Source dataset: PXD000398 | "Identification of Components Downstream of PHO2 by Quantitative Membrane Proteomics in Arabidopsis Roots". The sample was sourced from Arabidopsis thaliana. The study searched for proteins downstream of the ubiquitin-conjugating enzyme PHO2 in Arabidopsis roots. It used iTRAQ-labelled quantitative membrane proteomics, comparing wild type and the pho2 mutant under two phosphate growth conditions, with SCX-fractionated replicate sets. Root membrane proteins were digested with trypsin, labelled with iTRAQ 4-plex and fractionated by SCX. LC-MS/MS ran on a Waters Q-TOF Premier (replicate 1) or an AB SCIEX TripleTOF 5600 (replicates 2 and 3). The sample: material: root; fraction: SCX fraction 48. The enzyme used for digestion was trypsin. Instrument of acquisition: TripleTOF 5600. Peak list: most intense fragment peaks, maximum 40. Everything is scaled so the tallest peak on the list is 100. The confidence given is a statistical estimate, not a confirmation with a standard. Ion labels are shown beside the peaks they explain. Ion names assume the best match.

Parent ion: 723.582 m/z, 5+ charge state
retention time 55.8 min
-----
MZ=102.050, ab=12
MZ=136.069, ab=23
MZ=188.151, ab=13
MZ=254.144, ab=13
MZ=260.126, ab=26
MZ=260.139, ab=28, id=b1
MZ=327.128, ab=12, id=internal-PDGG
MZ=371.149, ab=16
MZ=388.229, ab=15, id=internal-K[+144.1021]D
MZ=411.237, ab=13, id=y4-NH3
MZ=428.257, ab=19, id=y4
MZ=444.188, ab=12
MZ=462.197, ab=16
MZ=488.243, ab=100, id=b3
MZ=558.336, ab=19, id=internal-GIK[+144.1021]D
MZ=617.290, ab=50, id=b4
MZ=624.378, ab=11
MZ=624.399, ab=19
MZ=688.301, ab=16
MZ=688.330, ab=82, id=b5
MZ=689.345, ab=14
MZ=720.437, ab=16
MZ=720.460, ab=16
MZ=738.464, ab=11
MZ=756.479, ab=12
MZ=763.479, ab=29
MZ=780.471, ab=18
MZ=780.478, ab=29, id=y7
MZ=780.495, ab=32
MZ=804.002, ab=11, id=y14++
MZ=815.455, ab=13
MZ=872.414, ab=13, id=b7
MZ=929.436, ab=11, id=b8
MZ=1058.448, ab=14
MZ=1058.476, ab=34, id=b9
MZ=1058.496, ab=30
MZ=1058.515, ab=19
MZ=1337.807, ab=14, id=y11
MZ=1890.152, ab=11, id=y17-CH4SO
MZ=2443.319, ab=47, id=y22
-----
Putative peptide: [+144.1021]-DLDEAPSGELPDGGYTM[+15.9949]VAVVGIK[+144.1021]DPVRPGVR
Posterior probability: 90%
Modifications: an iTRAQ 4-plex tag on the N-terminus, oxidation on M17 and an iTRAQ 4-plex tag on K24 | Theoretical neutral mass: 3612.8701 Da | Intensity explained: 56% | Backbone bonds with an ion: 12 of 31 | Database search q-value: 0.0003 | Order not fixed by the main ion series: L2-D3, P6-S7, P11-V18, A19-V21, G22-D25, P26-R28, P29-R32